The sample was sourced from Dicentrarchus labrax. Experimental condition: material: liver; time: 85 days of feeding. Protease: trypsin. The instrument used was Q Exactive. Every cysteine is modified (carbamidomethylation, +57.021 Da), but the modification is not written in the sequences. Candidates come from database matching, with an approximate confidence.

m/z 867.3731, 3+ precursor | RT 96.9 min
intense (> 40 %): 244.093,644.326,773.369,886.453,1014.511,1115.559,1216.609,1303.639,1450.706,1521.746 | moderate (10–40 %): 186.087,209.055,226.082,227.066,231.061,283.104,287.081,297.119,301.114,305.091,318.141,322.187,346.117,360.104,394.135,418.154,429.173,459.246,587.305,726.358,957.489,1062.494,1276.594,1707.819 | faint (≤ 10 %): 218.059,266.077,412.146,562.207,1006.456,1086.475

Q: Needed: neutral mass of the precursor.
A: 2599.097 Da = 3 × (m/z − 1.00728).

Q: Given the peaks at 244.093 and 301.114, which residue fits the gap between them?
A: The interval measures 57.021 and matches glycine (G), residue mass 57.021.

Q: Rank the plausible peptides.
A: DQGQCGSCWAFSTTGALEGQHFR
Reliability: 99%

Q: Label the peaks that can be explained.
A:
186.087	int QG
218.059	int CG
226.082	b2-H2O
227.066	b2-NH3
244.093	b2
283.104	b3-H2O
287.081	int CGS-H2O
301.114	b3
305.091	int CGS
322.187	y2
346.117	int GQC
412.146	b4-NH3
418.154	int CWA
429.173	b4
459.246	y3
587.305	y4
644.326	y5
773.369	y6
886.453	y7
957.489	y8
1006.456	y18^2
1014.511	y9
1086.475	y19^2
1115.559	y10
1216.609	y11
1303.639	y12
1450.706	y13
1521.746	y14
1707.819	y15

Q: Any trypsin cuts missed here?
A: No site was missed.

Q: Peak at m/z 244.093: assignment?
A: The ion at m/z 244.093 is b2, corresponding to the first 2 residues (DQ), charge 1+.

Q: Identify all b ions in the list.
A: b2, b3 and b4.